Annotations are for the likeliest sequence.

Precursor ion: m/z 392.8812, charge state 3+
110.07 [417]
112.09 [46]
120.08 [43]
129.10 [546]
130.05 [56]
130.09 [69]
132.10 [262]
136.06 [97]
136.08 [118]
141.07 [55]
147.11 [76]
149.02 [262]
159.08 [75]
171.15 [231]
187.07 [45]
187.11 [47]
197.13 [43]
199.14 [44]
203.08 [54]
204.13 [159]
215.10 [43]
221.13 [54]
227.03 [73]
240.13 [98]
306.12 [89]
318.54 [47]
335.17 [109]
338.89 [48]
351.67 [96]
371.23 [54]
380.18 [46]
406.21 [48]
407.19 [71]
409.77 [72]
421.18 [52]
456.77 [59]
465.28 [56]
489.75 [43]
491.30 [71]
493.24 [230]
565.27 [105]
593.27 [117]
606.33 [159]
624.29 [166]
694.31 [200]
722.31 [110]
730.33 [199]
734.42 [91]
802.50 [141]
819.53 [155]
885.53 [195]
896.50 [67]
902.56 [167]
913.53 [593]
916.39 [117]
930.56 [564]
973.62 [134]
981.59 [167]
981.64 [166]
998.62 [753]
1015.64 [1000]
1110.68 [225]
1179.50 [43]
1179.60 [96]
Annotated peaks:
147.11 y1
204.13 y2
335.17 y3
406.21 y4
493.24 y5
606.33 y6
734.42 y7
489.75 y9++
199.14 b2
129.10 y1-H2O
130.09 y1-NH3
187.11 y2-NH3
171.15 a2
Sequence: VVDEKISAMGK, high, 90%
Modified residues: none
Elemental formula: C50H89N13O17S
Theoretical neutral mass: 1175.6220 Da
Precursor error: -0.2 ppm
Share of listed intensity explained: 19%
Cleavages seen: 8 of 10
Species: Homo sapiens
Observed mass: 1175.622 Da
Order not fixed by the main ion series: D3-E4

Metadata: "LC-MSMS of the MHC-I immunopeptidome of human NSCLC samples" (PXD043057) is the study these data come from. The origin of the sample is Homo sapiens. Data were acquired on peptides that had not been treated with a protease. Spectra were acquired on orbitrap.